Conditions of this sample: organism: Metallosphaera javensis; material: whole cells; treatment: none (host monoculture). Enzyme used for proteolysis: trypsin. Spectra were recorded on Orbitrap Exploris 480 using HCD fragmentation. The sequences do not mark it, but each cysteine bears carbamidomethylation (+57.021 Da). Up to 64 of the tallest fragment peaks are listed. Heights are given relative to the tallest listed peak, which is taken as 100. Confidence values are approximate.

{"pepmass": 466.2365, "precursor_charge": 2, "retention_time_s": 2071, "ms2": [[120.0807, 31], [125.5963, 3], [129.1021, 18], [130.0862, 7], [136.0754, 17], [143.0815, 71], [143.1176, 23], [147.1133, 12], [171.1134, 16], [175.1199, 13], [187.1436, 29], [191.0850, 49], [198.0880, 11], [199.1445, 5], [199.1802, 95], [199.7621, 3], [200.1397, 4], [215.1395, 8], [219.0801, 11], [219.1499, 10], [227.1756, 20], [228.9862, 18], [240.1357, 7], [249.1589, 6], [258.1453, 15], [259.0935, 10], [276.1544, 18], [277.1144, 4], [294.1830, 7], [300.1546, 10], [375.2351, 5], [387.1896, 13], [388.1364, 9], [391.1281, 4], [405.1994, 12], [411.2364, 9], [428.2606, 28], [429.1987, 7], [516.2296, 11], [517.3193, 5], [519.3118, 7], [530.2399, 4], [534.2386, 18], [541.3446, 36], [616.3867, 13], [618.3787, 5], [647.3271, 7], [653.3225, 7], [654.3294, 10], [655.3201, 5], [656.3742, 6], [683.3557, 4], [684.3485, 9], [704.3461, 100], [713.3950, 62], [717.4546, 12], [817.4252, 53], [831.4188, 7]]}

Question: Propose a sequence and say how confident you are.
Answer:
1) SMGDLPGVR 99%

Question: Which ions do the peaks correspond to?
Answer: 175.1199 (y1+), 191.0850 (a2+), 219.0801 (b2+), 391.1281 (b4+), 411.2364 (y4-NH3+), 428.2606 (y4+), 541.3446 (y5+), 656.3742 (y6+), 713.3950 (y7+)

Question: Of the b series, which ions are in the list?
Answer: b2 and b4.

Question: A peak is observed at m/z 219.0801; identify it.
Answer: m/z 219.0801 is identified as b2+, representing the first 2 residues (SM), charge 1+.

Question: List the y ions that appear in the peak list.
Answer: y1, y4, y5, y6 and y7.

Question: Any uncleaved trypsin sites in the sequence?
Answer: Missed cleavages: none.